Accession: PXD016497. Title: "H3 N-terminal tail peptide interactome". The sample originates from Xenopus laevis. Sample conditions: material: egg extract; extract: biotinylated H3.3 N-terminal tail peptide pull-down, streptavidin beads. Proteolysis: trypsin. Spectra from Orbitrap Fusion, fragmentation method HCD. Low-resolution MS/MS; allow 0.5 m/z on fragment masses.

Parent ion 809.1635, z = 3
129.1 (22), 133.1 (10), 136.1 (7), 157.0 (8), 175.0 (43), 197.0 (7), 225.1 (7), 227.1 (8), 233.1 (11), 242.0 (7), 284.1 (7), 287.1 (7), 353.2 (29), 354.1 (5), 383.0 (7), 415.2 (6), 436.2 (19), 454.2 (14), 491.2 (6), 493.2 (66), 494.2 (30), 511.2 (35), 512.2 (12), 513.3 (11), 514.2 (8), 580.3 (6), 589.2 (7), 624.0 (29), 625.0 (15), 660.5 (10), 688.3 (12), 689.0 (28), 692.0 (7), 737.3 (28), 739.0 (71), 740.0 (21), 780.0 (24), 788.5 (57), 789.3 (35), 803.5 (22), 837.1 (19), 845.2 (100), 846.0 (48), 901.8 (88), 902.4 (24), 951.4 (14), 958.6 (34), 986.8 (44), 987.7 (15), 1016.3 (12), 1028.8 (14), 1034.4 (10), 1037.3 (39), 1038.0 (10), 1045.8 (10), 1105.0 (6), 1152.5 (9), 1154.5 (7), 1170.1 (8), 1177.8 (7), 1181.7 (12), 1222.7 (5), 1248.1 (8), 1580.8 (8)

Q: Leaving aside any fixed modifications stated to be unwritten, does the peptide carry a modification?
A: Yes, it has cyclisation to pyroglutamate on the N-terminus.

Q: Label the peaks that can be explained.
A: y1 +R (175.0), y12^2+ (688.3), y13^2+ +T (739.0), y14^2+ +V (788.5), y15^2+ +L (845.2), y16^2+ +L (901.8), y17^2+ +L (958.6), y18^2+ +G (986.8), y19^2+ +T (1037.3), y19^3+ (692.0), b2 +(-17.03)-QL (225.1), b3 +Q (353.2), b4 +T (454.2), b5 +G (511.2), b6 +L (624.0), b7 +L (737.3), y1-H2O (157.0), b4-H2O (436.2), a2 (197.0), y13^3+ or b5-H2O (493.2), y14-NH3^2+ or y14-H2O^2+ (780.0), b3 iso1 (354.1), b5 iso1 (512.2), b6 iso1 (625.0)

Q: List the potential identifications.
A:
  (-17.03)-QLQTGLLLVTGPLAINRIPLRR	very high